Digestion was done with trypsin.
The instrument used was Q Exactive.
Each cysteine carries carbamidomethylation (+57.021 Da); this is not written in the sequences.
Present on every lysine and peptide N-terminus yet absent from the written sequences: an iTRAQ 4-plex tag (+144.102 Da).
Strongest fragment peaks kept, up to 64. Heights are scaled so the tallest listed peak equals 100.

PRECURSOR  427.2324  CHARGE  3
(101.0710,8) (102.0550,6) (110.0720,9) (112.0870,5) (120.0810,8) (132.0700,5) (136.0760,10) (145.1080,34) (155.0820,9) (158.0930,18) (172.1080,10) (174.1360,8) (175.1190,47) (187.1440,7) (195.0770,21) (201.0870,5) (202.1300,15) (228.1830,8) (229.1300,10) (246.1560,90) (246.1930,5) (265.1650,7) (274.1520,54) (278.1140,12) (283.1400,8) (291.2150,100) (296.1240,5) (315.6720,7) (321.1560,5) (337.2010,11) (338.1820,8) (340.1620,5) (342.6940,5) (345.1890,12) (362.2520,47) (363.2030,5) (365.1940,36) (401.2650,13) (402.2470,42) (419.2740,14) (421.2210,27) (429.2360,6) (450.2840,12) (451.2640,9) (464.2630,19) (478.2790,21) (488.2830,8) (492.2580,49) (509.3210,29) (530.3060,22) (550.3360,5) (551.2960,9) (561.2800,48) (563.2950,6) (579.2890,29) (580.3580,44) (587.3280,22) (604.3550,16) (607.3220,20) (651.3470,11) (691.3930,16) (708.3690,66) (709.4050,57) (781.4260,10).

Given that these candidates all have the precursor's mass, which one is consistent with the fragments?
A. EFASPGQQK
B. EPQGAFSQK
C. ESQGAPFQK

Best fit: A
Matched b and y ions by option: 7 for A, 4 for B and 3 for C.

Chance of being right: 99%
Fragment ions: 291.2150 = y1; 419.2740 = y2; 604.3550 = y4; 274.1520 = b1; 421.2210 = b2; 492.2580 = b3; 579.2890 = b4; 401.2650 = y2-18; 402.2470 = y2-17; 530.3060 = y3-17; 587.3280 = y4-17; 342.6940 = y5-17^2; 561.2800 = b4-18; 246.1560 = a1; 464.2630 = a3; 551.2960 = a4; 155.0820 = internal-PG; 283.1400 = internal-PGQ; 101.0710 = Q immonium; 102.0550 = E immonium; 120.0810 = F immonium; 145.1080 = tag ion